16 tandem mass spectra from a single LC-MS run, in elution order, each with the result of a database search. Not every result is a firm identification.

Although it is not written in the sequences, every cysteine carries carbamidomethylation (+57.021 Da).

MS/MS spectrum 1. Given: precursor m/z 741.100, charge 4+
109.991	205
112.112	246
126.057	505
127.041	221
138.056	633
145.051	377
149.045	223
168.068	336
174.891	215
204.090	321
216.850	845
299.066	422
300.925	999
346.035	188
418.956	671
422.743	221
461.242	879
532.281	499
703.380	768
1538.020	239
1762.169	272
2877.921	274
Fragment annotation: none
Candidate peptides: not identified

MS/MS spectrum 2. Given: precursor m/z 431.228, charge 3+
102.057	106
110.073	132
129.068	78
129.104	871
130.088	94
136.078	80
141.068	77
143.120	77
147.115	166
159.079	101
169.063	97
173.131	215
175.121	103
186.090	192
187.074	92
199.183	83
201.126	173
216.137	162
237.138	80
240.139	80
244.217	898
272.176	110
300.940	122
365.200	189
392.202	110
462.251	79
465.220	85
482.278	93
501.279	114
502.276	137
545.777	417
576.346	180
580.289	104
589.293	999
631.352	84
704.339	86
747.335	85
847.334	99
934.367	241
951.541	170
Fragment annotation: none
Candidate peptides: not identified

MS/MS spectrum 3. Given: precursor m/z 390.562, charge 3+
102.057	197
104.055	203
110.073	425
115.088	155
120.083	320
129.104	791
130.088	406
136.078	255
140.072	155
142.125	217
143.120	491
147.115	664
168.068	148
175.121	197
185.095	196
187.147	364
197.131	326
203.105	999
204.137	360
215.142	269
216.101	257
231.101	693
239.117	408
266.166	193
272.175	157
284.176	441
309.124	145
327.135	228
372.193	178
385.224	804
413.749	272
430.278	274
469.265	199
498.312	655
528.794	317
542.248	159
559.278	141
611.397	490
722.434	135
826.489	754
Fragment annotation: {"y1+ +K": 147.12, "y2+ +G": 204.14, "y7+": 826.49, "y7++": 413.75, "b2+ +TL": 215.14, "y1-H2O+": 129.10, "y1-NH3+": 130.09, "y8-H2O++": 469.27, "b2-H2O+": 197.13, "a2+": 187.15, "immonium E": 102.06, "immonium F": 120.08, "immonium Y": 136.08}
Candidate peptides:
- TLEYFAKLGK [75%]
- anything else [25%]

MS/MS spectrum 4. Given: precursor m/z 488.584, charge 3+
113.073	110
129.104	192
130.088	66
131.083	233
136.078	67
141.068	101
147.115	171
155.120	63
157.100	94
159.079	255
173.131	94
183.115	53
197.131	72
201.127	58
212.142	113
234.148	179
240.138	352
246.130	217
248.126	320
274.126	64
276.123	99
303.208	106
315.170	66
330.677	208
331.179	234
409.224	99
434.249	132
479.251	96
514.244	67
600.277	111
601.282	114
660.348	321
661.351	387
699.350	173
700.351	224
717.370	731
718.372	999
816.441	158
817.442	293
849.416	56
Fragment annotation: {"y7+": 849.42}
Candidate peptides:
- QIEMLSSENEKR [60%]
- anything else [40%]

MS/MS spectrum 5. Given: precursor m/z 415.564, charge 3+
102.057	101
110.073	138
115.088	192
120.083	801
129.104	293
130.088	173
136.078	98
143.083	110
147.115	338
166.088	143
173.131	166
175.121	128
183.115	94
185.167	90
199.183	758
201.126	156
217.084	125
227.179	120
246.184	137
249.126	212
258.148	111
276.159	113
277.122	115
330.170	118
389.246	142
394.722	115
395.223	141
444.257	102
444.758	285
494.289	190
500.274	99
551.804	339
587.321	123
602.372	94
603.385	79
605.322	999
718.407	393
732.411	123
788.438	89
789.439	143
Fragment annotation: {"y1+ +R": 175.12, "y7++": 444.76, "y8++ +V": 494.29, "y9++ +D": 551.80, "y10++ +A": 587.32, "b2+ +AA": 143.08, "a2+": 115.09, "immonium E": 102.06}
Candidate peptides:
- AADVSEEIRVR [85%]
- anything else [15%]
Bond coverage: 5 of 10 | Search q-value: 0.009

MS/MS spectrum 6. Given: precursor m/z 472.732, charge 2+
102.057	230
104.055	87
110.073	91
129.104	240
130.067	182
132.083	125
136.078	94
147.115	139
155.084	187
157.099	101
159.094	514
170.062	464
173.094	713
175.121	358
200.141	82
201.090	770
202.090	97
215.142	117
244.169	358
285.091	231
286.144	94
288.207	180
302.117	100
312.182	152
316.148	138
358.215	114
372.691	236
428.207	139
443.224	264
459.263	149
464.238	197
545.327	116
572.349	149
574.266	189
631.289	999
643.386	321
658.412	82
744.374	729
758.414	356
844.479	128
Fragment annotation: none
Candidate peptides: none found

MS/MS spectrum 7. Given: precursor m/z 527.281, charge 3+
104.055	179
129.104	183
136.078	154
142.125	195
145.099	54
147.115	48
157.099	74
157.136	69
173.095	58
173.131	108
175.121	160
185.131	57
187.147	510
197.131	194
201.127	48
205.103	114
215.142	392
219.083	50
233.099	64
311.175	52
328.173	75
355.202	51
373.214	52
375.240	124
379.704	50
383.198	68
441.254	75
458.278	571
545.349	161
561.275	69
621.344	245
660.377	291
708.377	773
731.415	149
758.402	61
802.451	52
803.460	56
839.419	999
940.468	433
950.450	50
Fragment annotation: none
Candidate peptides: no confident match

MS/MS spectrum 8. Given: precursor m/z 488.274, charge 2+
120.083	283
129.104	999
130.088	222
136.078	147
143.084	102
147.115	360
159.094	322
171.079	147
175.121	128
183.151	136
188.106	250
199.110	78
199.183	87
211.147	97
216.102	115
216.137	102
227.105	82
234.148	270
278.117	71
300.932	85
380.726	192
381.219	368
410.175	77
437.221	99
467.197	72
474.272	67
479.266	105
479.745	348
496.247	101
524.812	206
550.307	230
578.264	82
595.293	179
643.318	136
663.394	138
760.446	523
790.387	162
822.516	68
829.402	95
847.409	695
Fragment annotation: {"y1+ +R": 175.12, "y3+ +FD": 437.22, "y4+ +L": 550.31, "y5+ +L": 663.39, "y6+ +P": 760.45, "y6++": 380.73, "b2+ +NT": 216.10, "a2+": 188.11, "prec-H2O++": 479.27, "immonium F": 120.08}
Candidate peptides:
- NTPLLFDR [90%]
Bond coverage: 5 of 7 | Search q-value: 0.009
Apparently also in the isolation window: KGFFDFSK (2+, m/z 488.26): y1+ 147.12, y2+ 234.15, y3+ 381.22, y4+ 496.25, b5+ 595.29, y5+ 643.32, y6+ 790.39, b7+ 829.40, y7+ 847.41

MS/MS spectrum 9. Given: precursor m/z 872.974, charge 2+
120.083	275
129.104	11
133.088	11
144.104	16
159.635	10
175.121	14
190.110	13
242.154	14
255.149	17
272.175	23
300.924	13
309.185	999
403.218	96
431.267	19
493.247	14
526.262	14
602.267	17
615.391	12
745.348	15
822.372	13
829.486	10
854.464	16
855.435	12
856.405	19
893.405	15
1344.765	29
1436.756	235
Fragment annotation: none
Candidate peptides: unknown

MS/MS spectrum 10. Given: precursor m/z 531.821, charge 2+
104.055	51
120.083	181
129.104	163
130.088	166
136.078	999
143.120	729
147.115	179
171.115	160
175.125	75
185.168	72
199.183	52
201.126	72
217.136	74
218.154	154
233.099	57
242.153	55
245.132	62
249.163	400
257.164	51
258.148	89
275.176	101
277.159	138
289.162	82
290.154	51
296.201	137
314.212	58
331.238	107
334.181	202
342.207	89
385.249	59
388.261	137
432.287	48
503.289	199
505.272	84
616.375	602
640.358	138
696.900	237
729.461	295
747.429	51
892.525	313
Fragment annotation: none
Candidate peptides: no reliable match

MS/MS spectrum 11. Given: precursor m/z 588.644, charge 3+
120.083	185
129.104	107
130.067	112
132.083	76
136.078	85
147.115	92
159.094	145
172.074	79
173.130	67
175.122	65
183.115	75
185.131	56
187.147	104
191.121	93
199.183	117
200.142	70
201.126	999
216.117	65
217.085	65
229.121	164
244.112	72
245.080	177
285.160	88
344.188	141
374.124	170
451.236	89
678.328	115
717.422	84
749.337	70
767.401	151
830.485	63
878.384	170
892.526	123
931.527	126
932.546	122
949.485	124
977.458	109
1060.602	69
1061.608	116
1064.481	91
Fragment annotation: none
Candidate peptides: not identified

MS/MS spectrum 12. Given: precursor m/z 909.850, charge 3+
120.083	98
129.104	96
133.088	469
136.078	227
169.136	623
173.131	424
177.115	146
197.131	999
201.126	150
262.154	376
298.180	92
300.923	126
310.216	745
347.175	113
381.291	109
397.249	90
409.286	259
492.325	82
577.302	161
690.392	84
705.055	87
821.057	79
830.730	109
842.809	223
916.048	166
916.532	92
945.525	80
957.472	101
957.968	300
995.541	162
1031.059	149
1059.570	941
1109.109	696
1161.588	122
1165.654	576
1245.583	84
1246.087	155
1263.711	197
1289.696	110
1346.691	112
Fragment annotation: none
Candidate peptides: unidentified

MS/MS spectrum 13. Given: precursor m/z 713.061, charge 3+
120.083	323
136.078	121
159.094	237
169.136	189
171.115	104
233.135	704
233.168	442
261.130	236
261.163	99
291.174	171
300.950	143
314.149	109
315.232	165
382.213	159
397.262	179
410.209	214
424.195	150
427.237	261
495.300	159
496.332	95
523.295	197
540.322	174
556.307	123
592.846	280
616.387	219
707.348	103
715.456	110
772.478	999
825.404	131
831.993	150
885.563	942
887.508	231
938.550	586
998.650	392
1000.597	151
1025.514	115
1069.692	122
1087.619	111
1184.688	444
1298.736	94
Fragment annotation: none
Candidate peptides: unassigned

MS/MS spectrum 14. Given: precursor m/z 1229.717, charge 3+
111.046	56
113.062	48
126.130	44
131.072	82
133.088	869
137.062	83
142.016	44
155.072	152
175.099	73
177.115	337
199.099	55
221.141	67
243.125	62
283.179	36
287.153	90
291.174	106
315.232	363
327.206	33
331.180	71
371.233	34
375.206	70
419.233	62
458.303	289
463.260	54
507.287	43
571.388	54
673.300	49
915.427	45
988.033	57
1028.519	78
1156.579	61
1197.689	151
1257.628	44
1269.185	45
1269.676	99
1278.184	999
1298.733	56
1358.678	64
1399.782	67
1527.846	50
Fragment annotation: none
Candidate peptides: no peptide assigned

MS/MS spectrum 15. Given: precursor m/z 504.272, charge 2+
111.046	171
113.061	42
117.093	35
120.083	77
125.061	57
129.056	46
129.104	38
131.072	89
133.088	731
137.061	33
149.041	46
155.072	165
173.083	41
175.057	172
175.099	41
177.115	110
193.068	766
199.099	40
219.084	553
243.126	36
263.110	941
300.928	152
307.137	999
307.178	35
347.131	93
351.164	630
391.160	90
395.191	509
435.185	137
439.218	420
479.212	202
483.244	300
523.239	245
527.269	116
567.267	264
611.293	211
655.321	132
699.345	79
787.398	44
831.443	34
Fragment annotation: none
Candidate peptides: unknown

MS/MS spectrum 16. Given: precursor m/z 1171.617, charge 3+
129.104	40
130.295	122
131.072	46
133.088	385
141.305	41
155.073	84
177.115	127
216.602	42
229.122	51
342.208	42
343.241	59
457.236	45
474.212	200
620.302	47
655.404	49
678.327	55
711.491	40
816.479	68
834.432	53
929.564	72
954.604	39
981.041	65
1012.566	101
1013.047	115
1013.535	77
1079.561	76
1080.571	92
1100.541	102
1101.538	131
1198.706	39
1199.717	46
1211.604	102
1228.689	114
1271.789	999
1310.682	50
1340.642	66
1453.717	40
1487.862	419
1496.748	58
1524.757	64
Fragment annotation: none
Candidate peptides: not identified

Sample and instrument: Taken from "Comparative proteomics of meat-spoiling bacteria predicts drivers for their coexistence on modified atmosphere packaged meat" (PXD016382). Experimental condition: material: bacterial cells; medium: meat simulation medium; time: exponential growth phase. The digest was prepared with trypsin. The instrument was Q Exactive HF-X, and the fragmentation method was HCD.